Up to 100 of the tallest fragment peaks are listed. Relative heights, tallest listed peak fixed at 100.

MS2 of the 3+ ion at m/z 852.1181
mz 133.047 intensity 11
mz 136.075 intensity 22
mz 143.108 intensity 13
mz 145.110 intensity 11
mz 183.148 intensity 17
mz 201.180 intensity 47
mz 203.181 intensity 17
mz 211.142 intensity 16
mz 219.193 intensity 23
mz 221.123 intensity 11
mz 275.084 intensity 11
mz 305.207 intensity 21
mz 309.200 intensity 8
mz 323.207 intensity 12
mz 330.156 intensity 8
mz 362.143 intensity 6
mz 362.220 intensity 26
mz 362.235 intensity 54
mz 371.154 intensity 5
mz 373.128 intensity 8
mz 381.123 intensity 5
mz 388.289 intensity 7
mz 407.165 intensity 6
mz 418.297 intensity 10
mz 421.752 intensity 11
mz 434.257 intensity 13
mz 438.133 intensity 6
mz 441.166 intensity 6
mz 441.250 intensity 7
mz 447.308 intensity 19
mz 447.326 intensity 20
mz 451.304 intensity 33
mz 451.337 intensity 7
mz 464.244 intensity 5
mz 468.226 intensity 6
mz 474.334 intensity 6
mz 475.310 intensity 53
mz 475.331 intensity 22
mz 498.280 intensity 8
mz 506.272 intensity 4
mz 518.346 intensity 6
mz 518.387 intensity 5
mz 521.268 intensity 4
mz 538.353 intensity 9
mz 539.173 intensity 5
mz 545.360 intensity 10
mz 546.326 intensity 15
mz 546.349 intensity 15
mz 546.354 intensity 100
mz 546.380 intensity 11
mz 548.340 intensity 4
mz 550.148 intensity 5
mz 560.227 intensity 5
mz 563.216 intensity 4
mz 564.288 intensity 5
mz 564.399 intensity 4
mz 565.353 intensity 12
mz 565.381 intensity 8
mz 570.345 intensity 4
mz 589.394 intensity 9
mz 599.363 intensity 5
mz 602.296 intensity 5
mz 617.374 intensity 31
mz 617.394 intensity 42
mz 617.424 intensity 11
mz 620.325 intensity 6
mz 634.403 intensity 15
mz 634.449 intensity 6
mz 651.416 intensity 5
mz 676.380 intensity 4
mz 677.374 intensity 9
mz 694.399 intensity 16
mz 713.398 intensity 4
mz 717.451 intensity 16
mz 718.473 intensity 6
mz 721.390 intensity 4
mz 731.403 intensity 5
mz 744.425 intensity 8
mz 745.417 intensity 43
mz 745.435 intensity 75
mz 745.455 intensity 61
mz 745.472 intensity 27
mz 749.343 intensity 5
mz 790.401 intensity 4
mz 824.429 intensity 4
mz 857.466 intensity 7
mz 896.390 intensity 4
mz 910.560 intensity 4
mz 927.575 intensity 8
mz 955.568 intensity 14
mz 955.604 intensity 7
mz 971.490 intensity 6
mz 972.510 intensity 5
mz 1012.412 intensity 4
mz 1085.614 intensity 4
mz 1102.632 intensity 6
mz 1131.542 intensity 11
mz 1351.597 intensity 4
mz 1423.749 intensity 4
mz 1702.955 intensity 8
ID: [iTRAQ8plex]-GIAAQPLFTGYC[Carbamidomethyl]NYENK[iTRAQ8plex] (99%)
Modified residues: an iTRAQ 8-plex tag on the N-terminus, carbamidomethylation on C12 and an iTRAQ 8-plex tag on K17
Elemental formula: C101[13C]14H176N28[15N]2O33S
Theoretical neutral mass: 2553.3147 Da
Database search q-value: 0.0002
Order not shown by the fragments: P6-L7, F8-Y11, C12-N13, N16-K17
Interpreted peaks: 136.075 -> imm. Y; 362.235 -> b1; 381.123 -> internal GYC[Carbamidomethyl]; 447.326 -> a2; 475.310 -> b2; 546.354 -> b3; 548.340 -> y2-NH3; 565.353 -> y2; 589.394 -> a4; 617.394 -> b4; 677.374 -> y3-NH3; 694.399 -> y3; 745.455 -> b5; 857.466 -> y4; 955.604 -> b7; 1085.614 -> b8-NH3; 1131.542 -> y6

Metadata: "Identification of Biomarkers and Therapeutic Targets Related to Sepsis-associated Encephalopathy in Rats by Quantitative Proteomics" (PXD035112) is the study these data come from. This one is from Rattus norvegicus. Sample details: strain: Sprague-Dawley; material: whole brain tissue; time: 24 h after surgery; mixed groups: cecal ligation and puncture sepsis and sham surgery. Enzyme: trypsin. Instrument of acquisition: TripleTOF 5600.